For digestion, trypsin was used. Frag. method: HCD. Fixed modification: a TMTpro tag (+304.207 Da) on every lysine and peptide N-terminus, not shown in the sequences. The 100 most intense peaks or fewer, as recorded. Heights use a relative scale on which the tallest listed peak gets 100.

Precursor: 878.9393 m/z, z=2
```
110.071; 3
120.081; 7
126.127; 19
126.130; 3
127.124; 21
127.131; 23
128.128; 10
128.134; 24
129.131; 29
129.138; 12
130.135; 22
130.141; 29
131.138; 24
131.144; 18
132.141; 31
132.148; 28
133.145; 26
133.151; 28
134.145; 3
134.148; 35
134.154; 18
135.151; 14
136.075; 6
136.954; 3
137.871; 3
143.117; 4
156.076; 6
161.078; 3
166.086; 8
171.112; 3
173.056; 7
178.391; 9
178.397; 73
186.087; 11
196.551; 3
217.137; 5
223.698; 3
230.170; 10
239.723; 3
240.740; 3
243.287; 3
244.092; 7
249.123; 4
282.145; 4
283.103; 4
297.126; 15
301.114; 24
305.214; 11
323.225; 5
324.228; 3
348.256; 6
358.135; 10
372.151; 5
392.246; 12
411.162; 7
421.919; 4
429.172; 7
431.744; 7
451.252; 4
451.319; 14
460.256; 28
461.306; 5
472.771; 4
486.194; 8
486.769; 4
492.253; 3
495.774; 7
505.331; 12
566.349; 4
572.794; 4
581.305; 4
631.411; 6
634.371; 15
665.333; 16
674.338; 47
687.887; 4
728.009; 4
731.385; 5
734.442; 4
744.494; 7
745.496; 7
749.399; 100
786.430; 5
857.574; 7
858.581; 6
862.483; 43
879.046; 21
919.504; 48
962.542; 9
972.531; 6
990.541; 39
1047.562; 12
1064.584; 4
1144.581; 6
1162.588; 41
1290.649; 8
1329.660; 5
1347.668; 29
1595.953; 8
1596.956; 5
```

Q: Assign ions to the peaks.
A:
y1 +F: 166.086
y2 +M: 297.126
b1 +S: 392.246
b2 +L: 505.331
b3 +E: 634.371
b4 +D: 749.399
b5 +L: 862.483
b6 +G: 919.504
b7 +A: 990.541
b8 +G: 1047.562
b9 +D: 1162.588
b10 +Q: 1290.649
b11 +G: 1347.668
b4-H2O: 731.385
b7-H2O: 972.531
b9-H2O: 1144.581
b11-H2O: 1329.660
a7: 962.542
int LG-CO: 143.117
int LG: 171.112
int GD: 173.056
int QG: 186.087
int DQ: 244.092
int GDQ: 301.114
int GDQG: 358.135
int AGDQ: 372.151
F immonium: 120.081
tag ion: 305.214
tag reporter: 126.127
tag reporter: 126.130
tag reporter: 127.124
tag reporter: 127.131
tag reporter: 128.128
tag reporter: 128.134
tag reporter: 129.131
tag reporter: 129.138
tag reporter: 130.135
tag reporter: 130.141
tag reporter: 131.138
tag reporter: 131.144
tag reporter: 132.141
tag reporter: 132.148
tag reporter: 133.145
tag reporter: 133.151
tag reporter: 134.145
tag reporter: 134.148
tag reporter: 134.154
tag reporter: 135.151

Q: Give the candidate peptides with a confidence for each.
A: SLEDLGAGDQGIMF
Probability: 99%